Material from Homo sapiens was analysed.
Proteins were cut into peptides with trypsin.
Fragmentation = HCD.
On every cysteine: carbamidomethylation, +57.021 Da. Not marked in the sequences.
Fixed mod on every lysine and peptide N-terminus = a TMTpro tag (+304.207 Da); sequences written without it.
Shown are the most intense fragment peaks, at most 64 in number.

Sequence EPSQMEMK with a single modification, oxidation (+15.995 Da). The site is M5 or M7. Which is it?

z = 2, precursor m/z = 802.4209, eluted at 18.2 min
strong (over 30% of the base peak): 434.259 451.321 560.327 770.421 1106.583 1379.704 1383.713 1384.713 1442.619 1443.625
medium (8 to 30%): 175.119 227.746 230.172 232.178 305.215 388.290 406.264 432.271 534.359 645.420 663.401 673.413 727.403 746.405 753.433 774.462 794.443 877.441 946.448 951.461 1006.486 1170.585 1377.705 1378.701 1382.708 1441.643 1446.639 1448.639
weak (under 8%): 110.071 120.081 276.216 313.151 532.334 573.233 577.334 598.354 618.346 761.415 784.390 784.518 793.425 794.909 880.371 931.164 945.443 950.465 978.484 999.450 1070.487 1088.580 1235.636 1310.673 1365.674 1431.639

The position is M7, as in EPSQMEM(+15.99)K. M7, not M5, is consistent with y3 at 727.403, b5 at 877.441 and b6 at 1006.486.

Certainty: 0.99
Fragment annotation:
451.321 → y1
598.354 → y2
727.403 → y3
1170.585 → y7
434.259 → b1
618.346 → b3
746.405 → b4
877.441 → b5
1006.486 → b6
534.359 → y2-CH4SO
663.401 → y3-CH4SO
794.443 → y4-CH4SO
1106.583 → y7-CH4SO
406.264 → a1
770.421 → parent-CH4SO++
793.425 → parent-H2O++
313.151 → int. PSQ
573.233 → int. PSQME
305.215 → cleaved tag